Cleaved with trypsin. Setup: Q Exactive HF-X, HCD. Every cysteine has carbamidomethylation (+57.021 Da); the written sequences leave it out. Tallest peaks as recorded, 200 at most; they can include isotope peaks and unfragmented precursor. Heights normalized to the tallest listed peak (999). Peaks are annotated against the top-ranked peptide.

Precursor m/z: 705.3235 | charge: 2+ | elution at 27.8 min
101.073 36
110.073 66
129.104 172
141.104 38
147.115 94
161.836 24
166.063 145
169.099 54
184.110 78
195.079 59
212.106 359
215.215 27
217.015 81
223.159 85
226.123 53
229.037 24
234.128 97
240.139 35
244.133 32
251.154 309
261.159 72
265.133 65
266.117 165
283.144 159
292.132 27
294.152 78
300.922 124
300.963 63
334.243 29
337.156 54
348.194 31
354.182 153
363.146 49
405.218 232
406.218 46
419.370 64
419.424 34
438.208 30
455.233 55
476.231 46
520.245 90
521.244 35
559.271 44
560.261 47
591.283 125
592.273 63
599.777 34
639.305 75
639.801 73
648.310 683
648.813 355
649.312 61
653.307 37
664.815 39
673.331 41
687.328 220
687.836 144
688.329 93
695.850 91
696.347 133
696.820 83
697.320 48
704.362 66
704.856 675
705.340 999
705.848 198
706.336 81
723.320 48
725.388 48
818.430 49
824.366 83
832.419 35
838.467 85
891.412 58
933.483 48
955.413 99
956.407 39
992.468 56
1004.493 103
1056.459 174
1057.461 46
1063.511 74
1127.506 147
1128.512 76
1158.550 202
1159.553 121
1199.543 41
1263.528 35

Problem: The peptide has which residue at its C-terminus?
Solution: That is lysine (K).

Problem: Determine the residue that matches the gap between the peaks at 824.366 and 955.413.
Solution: The spacing of 131.047 matches methionine (M), whose residue mass is 131.040.

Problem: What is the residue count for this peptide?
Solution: Length: 12 residues.

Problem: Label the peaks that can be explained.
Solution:
m/z 147.115: y1 +K
m/z 294.152: y2 +M[Oxidation]
m/z 560.261: y4 +HE
m/z 723.320: y5 +Y
m/z 824.366: y6 +T
m/z 955.413: y7 +M
m/z 1056.459: y8 +T
m/z 1127.506: y9 +A
m/z 599.777: y10^2+ +A
m/z 648.310: y11^2+ +P
m/z 212.106: b2 +NP
m/z 283.144: b3 +A
m/z 354.182: b4 +A
m/z 455.233: b5 +T
m/z 687.328: b7 +MT
m/z 1263.528: b11
m/z 129.104: y1-H2O
m/z 891.412: y7-CH4SO
m/z 992.468: y8-CH4SO
m/z 639.305: y11-H2O^2+
m/z 195.079: b2-NH3
m/z 265.133: b3-H2O
m/z 266.117: b3-NH3
m/z 337.156: b4-NH3
m/z 438.208: b5-NH3
m/z 184.110: a2
m/z 696.820: p-NH3^2+
m/z 226.123: int AAT-H2O
m/z 240.139: int PAA
m/z 244.133: int AAT
m/z 110.073: Imm-H
m/z 639.801: y11-H2O^2+ M+1
m/z 648.813: y11^2+ M+1
m/z 649.312: y11^2+ M+2
m/z 688.329: b7 M+1
m/z 697.320: p-NH3^2+ M+1
m/z 1057.461: y8 M+1
m/z 1128.512: y9 M+1

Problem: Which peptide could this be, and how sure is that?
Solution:
1. NPAATMTYHEM[Oxidation]K, very strong, 99%

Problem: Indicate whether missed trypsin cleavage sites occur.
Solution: The peptide contains none.

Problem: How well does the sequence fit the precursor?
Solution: With a calculated m/z of 705.3130, the error comes to +14.8 ppm.